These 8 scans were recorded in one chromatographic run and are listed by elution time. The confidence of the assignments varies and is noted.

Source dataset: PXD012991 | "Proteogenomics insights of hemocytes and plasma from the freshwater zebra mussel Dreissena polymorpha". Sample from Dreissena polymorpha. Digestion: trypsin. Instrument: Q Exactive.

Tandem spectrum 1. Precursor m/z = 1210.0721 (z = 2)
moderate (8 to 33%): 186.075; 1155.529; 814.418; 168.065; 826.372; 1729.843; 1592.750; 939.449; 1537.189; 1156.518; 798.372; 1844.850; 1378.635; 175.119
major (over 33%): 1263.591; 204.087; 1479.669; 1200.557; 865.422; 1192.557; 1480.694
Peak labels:
y1 +R 175.119
y7 814.418
y10 +SQY 1192.557
y11 +A 1263.591
y12 +D 1378.635
y13 +T 1479.669
y14 +L 1592.750
y15 +H 1729.843
y15^2 865.422
y16 +D 1844.850
b9 826.372
b10 +L 939.449
b12 +TD 1155.529
a9 798.372
parent-H2O^2 1200.557
What it could be:
* TSATGGVDHLTDASQYTGSHKER as its M+1 isotope	0.90
Modifications: none; Elemental formula: C99H156N32O39; Matched intensity: 70%

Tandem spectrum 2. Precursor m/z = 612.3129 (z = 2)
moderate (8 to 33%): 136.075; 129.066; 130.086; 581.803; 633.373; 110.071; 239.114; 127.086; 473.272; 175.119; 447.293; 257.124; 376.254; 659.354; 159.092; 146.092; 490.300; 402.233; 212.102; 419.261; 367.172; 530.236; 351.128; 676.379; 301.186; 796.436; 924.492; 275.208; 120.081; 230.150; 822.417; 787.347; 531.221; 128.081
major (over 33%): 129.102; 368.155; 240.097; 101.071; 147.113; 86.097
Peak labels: none
What it could be: no peptide assigned

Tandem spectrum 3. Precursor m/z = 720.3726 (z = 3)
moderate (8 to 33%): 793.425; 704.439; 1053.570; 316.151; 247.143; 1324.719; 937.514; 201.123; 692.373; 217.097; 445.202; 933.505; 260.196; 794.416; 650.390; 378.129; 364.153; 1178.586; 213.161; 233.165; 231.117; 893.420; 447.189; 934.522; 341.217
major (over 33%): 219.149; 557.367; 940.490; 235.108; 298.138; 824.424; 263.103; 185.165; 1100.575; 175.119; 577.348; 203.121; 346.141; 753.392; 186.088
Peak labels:
y2 +IK 260.196
y5 +KDF 650.390
b2 +VF 247.143
b4-H2O 445.202
a2 219.149
What it could be:
* VFDTVMVDTSSGK(+43.01)VKDFIK	0.35

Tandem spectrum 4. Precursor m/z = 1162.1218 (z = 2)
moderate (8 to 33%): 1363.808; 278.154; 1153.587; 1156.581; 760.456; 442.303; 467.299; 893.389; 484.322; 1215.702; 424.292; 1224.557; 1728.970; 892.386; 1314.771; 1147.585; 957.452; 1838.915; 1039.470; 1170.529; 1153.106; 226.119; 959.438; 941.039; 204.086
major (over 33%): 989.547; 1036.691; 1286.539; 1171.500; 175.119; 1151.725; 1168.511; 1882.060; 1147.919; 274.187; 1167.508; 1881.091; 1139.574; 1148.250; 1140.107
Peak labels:
y1 +R 175.119
y2 +V 274.187
y4 +PL 484.322
y9 1036.691
y10 +D 1151.725
y12 +PD 1363.808
y13^2 +R 760.456
y17^2 989.547
b9 959.438
b11 +PD 1171.500
b12 +D 1286.539
b17 1838.915
y4-NH3 467.299
y15-NH3 1728.970
b10-NH3 1039.470
parent-NH3^2 1153.106
What it could be:
* SAADMTPERPDDILINVPLVR as its M+1 isotope	0.90
Modifications: none; Elemental formula: C100H168N28O33S; Matched intensity: 50%

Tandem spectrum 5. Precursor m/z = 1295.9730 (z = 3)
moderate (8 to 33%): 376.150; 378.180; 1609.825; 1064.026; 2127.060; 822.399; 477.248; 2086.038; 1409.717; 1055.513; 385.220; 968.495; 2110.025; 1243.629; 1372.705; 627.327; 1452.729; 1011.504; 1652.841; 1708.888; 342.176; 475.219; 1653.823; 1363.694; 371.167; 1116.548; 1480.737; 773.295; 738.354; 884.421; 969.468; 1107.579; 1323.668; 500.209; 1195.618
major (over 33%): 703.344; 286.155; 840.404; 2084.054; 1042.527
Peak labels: none
What it could be: no confident match

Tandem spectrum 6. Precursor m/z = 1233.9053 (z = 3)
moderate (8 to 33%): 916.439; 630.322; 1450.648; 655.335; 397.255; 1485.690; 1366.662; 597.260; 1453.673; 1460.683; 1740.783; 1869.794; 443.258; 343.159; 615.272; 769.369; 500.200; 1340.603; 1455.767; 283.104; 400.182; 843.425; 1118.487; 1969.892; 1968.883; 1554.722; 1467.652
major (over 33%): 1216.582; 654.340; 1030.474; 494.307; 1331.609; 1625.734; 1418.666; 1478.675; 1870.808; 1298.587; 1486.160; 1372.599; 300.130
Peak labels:
y3 +HLK 397.255
y4 +P 494.307
y5 +C(+57.02) 654.340
y6 +D 769.369
y7 +F 916.439
y8 +N 1030.474
y10 +SV 1216.582
y11 +D 1331.609
y12 +F 1478.675
y13 +F 1625.734
y14 +D 1740.783
y15 +E 1869.794
y16 +V 1968.883
y22^2 1298.587
y26^2 1485.690
b3 +DIN 343.159
b4 +G 400.182
b6 +QS 615.272
y12-H2O 1460.683
y26-CH4SO^2 1453.673
b6-H2O 597.260
int NGQ 300.130
int PESAD 500.200
y15 iso1 1870.808
y16 iso1 1969.892
What it could be:
* DINGQSIAGVM(+15.99)PESADKVEDFFDSVNFDC(+57.02)PHLK as its M+2 isotope	0.99
Modifications: oxidation on M11 and carbamidomethylation on C29; Elemental formula: C160H241N41O56S2; Matched intensity: 71%

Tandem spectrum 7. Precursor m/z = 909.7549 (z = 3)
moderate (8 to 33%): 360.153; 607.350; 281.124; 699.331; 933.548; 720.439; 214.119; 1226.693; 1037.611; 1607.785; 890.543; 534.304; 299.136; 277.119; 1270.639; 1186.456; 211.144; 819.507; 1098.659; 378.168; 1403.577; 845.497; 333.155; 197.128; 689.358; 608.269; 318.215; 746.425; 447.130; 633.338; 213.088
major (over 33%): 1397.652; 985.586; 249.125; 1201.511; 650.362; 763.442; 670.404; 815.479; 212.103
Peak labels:
y2 +K(+43.01)K 318.215
y5 +FNA 650.362
y6 +L 763.442
y8 +AV 933.548
b2 +EF 277.119
b3 +T 378.168
b10 1186.456
y5-NH3 633.338
y6-NH3 746.425
y7-NH3 845.497
b3-H2O 360.153
b5-H2O 608.269
a2 249.125
int PNS-H2O 281.124
int PNS 299.136
int FNA 333.155
int NC(+57.02)DG 447.130
What it could be:
* EFTFTNC(+57.02)DGNPNSYFAVLFNAK(+43.01)K	0.35

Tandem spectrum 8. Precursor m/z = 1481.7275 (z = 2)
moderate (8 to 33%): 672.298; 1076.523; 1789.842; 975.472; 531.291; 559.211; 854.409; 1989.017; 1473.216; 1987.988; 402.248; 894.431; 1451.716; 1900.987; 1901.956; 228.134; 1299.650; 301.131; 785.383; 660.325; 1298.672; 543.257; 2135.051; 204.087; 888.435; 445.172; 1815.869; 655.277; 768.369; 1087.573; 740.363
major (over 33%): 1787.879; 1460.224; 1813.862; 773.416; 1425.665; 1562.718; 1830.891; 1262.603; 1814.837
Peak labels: none
What it could be: no peptide assigned